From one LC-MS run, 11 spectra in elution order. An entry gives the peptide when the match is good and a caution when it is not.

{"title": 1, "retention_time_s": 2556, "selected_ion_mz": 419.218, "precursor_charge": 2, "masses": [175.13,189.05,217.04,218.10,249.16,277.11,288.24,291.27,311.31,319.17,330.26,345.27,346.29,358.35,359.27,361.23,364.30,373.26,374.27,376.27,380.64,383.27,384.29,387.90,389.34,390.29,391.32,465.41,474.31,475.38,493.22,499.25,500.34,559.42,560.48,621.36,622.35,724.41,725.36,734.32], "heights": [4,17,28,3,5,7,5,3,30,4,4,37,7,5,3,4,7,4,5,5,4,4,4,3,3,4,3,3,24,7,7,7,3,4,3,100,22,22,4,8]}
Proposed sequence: LCFEGLR (very likely, 90%)
Protein match: Plectin (PLEC, Q15149) | Position in protein: 3109-3115 | Neutral mass: 836.421 Da
Fragment ions: 621.36 y5, 345.27 y3, 311.31 y5^2+, 217.04 b2, 474.31 y4, 622.35 y5 isotope, 724.41 y6, 189.05 a2, 364.30 b3, 493.22 b4, 288.24 y2, 175.13 y1, 725.36 y6 isotope

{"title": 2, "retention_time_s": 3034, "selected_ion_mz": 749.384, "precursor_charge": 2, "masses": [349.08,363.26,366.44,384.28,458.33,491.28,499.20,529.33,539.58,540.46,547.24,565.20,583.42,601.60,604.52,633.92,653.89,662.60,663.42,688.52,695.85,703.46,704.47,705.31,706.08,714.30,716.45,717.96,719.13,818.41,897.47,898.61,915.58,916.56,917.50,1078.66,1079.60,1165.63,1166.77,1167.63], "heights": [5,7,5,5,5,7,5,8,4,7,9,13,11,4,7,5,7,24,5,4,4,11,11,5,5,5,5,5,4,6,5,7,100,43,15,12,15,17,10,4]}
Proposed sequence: SSGTSYPDVLKCLK (very likely, 90%)
Protein match: Serine protease 1 (PRSS1, P00760) | Position in protein: 149-162 | Neutral mass: 1496.753 Da
Fragment ions: 915.58 y8, 916.56 y8 isotope, 662.60 y12^2+, 1165.63 y10, 565.20 b6-H2O, 1078.66 y9, 583.42 b6 or y10^2+, 703.46 y6, 1166.77 y10 isotope, 491.28 y4, 898.61 y8-NH3, 363.26 y3, 604.52 y5, 818.41 y7, 897.47 y8-H2O, 706.08 y13^2+, 458.33 y8^2+, 633.92 y11^2+

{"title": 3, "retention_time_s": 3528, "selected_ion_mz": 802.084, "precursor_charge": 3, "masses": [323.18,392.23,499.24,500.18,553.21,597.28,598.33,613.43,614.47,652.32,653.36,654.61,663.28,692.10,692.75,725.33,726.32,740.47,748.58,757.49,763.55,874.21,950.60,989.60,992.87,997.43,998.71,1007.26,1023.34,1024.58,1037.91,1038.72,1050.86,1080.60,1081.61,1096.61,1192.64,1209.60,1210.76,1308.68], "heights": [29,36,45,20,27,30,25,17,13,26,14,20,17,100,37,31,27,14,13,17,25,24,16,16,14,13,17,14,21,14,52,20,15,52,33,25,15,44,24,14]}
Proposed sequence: [-17.0265]-QCLILGEQIDLLQQYRSAVCK (very likely, 90%)
Protein match: Structural maintenance of chromosomes flexible hinge domain-containing protein 1 (SMCHD1, A6NHR9) | Position in protein: 1898-1918 | Neutral mass: 2403.230 Da
Fragment ions: 1209.60 b11, 1096.61 b10, 1210.76 b11 isotope, 663.28 y6, 740.47 b7, 992.87 b17^2+, 1308.68 y11

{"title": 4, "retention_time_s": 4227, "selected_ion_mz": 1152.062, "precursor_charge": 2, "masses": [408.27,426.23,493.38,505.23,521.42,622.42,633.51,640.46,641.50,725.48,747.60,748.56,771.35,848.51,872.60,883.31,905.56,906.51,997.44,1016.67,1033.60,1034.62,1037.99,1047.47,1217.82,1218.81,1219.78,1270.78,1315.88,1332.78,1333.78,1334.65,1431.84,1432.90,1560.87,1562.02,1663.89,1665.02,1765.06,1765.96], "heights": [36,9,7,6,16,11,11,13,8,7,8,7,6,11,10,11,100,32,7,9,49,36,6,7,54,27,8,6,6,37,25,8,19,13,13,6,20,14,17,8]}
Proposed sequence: [-17.0265]-QVQSLTCEVDALKGTNESLER (very likely, 90%)
Protein match: Vimentin (VIM, P08670) | Position in protein: 322-342 | Neutral mass: 2302.109 Da
Fragment ions: 905.56 y8, 1217.82 y11, 1033.60 y9, 1332.78 y12, 408.27 b4-H2O, 1034.62 y9 isotope, 906.51 y8 isotope, 1218.81 y11 isotope, 1333.78 y12 isotope, 1663.89 y15, 1431.84 y13, 1765.06 y16, 521.42 b5-H2O, 1665.02 y15 isotope, 1560.87 y14, 1432.90 y13 isotope, 640.46 b6, 622.42 b6-H2O, 883.31 y16^2+, 633.51 y5, 848.51 y7, 872.60 b8, 1016.67 y9-NH3, 426.23 b4, 1765.96 y16 isotope, 747.60 y6, 1047.47 y19^2+, 725.48 b7-H2O, 1315.88 y12-NH3, 1562.02 y14 isotope, 1270.78 b12, 1037.99 y19-H2O^2+

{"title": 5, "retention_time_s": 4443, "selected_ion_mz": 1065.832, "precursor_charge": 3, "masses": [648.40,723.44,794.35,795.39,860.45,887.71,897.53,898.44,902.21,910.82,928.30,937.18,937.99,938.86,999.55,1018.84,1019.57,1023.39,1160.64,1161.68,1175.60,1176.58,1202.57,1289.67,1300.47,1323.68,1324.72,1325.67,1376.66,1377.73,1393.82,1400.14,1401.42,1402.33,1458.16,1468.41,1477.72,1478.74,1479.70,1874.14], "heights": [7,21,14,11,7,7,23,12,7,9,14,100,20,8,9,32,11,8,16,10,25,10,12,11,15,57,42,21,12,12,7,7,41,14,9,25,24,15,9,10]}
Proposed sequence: APILSDSSCKSAYPGQITSNMFCAGYLEGGK (very likely, 90%)
Protein match: Serine protease 1 (PRSS1, P00760) | Position in protein: 163-193 | Neutral mass: 3194.474 Da
Fragment ions: 937.18 y18^2+, 1323.68 b13, 1324.72 b13 isotope, 1401.42 y27^2+, 1018.84 y19^2+, 1175.60 y11, 1468.41 b28^2+, 1477.72 y14 or b15, 897.53 y9, 723.44 y7, 1160.64 b12, 1300.47 y25^2+, 794.35 y8 or b16-H2O^2+, 898.44 y9 isotope, 1377.73 y13 isotope, 1376.66 y13, 1289.67 y12, 1176.58 y11 isotope, 910.82 b18^2+, 1458.16 y28^2+, 648.40 y6-H2O

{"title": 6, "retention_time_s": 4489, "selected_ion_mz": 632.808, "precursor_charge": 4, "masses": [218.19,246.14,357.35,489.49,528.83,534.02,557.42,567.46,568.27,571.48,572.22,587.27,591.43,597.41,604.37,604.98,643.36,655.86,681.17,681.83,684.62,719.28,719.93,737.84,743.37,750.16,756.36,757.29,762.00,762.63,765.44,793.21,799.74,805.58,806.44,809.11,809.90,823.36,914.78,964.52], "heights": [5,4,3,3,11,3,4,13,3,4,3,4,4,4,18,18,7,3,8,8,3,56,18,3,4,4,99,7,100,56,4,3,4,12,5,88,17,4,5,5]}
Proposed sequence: STANLPEAHGCCWKTEAQNLKAR (toss-up, 40%); alternatively none of these (toss-up, 60%)
Neutral mass: 2527.203 Da
Fragment ions: 762.00 b21^3+, 719.28 y19^3+ or b20^3+, 567.46 b6-NH3, 246.14 y2, 568.27 b6-NH3 isotope

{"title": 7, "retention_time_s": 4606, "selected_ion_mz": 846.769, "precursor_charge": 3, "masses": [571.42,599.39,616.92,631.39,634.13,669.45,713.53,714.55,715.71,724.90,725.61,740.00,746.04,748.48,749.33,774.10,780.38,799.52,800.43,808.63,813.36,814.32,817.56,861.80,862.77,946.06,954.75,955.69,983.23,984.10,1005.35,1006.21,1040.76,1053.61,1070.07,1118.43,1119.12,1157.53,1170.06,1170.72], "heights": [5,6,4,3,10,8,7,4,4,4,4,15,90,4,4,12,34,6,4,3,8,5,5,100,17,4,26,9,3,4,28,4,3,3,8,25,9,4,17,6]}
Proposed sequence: SLCPETWPTWAGRPQDGVAVLVR (very likely, 90%)
Protein match: Unconventional myosin-Ic (MYO1C, O00159) | Position in protein: 677-699 | Neutral mass: 2537.285 Da
Fragment ions: 861.80 y16^2+, 746.04 y20^3+, 780.38 y21^3+, 1005.35 y18^2+, 954.75 y17^2+, 1118.43 y20^2+, 1170.06 y21^2+, 634.13 y12^2+, 813.36 y15^2+, 669.45 y13^2+, 1053.61 y10, 631.39 b6

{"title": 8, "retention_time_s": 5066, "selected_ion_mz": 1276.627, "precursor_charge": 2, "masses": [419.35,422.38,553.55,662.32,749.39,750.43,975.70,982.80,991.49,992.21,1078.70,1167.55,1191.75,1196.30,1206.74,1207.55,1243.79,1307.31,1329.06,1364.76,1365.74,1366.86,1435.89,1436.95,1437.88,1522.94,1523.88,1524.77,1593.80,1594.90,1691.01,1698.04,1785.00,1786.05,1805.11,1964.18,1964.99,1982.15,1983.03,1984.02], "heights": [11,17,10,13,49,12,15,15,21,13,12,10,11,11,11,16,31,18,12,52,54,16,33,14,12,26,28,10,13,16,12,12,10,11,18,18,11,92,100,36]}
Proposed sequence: VASISLPTSCASAGTQCLISGWGNTK (very likely, 90%)
Protein match: Serine protease 1 (PRSS1, P00760) | Position in protein: 123-148 | Neutral mass: 2551.239 Da
Fragment ions: 1983.03 y20 isotope, 1982.15 y20, 1365.74 y13 isotope, 1364.76 y13, 749.39 y7, 1435.89 y14, 1523.88 y15 isotope, 1522.94 y15, 991.49 y20^2+, 1594.90 y16 isotope, 982.80 y20-H2O^2+, 975.70 y9, 1436.95 y14 isotope, 1593.80 y16, 662.32 y6, 1078.70 y10, 1691.01 b18, 750.43 y7 isotope, 419.35 y4, 1206.74 y11, 1191.75 y24^2+, 553.55 b6-H2O

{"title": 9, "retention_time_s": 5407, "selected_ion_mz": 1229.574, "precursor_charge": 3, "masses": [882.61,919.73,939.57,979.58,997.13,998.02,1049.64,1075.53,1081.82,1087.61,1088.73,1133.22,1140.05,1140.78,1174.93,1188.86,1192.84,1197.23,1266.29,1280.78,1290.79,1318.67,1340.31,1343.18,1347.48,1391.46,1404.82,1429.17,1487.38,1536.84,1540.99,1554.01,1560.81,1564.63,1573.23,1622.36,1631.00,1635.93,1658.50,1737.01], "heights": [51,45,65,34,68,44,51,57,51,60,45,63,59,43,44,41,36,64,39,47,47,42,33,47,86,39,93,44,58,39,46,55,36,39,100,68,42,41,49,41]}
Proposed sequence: ASAGHGTEPAGGGPM[+15.9949]AGDTHCPAEPLAREGTLWEALR (toss-up, 60%); alternatively none of these (toss-up, 40%)
Neutral mass: 3685.700 Da
Fragment ions: 1404.82 y27^2+, 1347.48 y25^2+ or b16-H2O, 1197.23 y22^2+, 1133.22 y20^2+, 1075.53 y19^2+

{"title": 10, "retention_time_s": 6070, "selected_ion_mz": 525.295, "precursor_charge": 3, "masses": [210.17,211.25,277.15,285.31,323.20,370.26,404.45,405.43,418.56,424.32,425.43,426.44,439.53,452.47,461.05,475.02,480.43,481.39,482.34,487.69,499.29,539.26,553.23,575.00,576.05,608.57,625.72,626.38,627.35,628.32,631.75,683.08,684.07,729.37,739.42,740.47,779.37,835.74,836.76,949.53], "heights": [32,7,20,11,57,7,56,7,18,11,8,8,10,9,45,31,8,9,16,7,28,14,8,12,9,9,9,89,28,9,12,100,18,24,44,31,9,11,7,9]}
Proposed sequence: RFAYPSLLASHRR (very likely, 90%)
Formula: C71H112N24O17 | Protein match: Zinc finger protein 689 (ZNF689, Q96CS4) | Position in protein: 409-421 | Neutral mass: 1572.863 Da
Fragment ions: 626.38 y5, 739.42 y6, 475.02 b8^2+, 627.35 y5 isotope, 424.32 y11^3+, 370.26 y6^2+

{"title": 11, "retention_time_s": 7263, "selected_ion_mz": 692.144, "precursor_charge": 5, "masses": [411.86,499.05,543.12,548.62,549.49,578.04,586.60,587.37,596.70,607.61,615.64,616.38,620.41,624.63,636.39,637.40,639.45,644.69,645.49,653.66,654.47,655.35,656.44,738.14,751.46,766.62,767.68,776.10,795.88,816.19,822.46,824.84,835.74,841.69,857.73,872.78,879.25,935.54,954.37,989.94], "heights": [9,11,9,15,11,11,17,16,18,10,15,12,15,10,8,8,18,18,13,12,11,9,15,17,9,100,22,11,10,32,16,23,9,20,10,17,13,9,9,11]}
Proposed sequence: FQSSAVMALQEASEAYLVGLFEDTNLCAIHAK (very likely, 90%)
Protein match: Histone H3.2 (H3C15, Q71DI3) | Position in protein: 85-116 | Neutral mass: 3455.684 Da
Fragment ions: 766.62 y14^2+, 816.19 y15^2+, 872.78 y16^2+, 822.46 b8, 620.41 b6, 857.73 b16^2+, 954.37 y17^2+ or b18-H2O^2+, 751.46 b7, 935.54 b9

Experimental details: The sample comes from Homo sapiens. Proteins were proteolysed with trypsin. The measurements used LTQ Orbitrap Velos as the mass spectrometer and CID for fragmentation. Fragments were measured at unit resolution, so match them within 0.5 m/z.